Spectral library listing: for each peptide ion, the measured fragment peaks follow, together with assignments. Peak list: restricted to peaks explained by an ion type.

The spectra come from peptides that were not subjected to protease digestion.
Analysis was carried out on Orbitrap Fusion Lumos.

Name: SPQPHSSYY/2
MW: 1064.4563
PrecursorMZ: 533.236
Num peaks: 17
101.071 26 Q immonium
136.075 100 Y immonium
157.096 37 a2
182.081 79 y1
185.091 22 b2
345.142 22 y2
634.291 16 b6
656.266 22 y5
703.313 26 b7-18
721.323 20 b7
753.318 78 y6
856.395 79 a8
863.365 17 y7-18
864.354 30 y7-17
866.376 43 b8-18
884.382 28 b8
978.427 75 y8
Confidence in the match: 99%

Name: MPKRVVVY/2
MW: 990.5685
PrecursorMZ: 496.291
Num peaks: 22
104.053 12 M immonium
136.076 3 Y immonium
182.081 10 y1
201.105 2 a2
281.149 6 y2
483.339 1 int. KRVV
513.296 2 b4
580.391 16 int. PKRVV
584.368 3 a5
612.363 4 b5
635.386 4 y5
679.460 43 int. PKRVVV
683.436 19 a6
694.408 1 b6-17
711.432 30 b6
763.481 20 y6
782.505 31 a7
793.474 1 b7-17
810.500 34 b7
843.509 1 y7-17
860.533 100 y7
991.572 52 precursor
Confidence in the match: 99%

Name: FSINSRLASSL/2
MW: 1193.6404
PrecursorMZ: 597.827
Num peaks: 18
120.080 52 F immonium
132.102 16 y1
175.070 6 int. SS
201.122 7 y2-18
207.112 24 a2
217.096 5 b2-18
219.133 19 y2
235.107 20 b2
330.181 5 b3-18
705.367 5 b6
733.414 21 y7
829.443 12 y8-18
847.459 100 y8
861.496 13 a8
889.483 20 b8
960.544 53 y9
976.516 24 b9
1047.574 37 y10
Confidence in the match: 99%

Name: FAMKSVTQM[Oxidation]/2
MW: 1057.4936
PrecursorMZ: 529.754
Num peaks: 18
120.080 100 F immonium
166.053 61 y1
191.117 58 a2
219.112 44 b2
230.112 9 y2-64
260.142 10 int. MK
276.100 16 y2-18
277.084 21 y2-17
395.157 14 y3
646.336 11 b6-18
709.352 23 y6
747.384 12 b7-18
765.396 14 b7
776.396 10 y7-64
823.366 21 y7-17
840.392 68 y7
893.448 12 b8
911.431 40 y8
Confidence in the match: 99%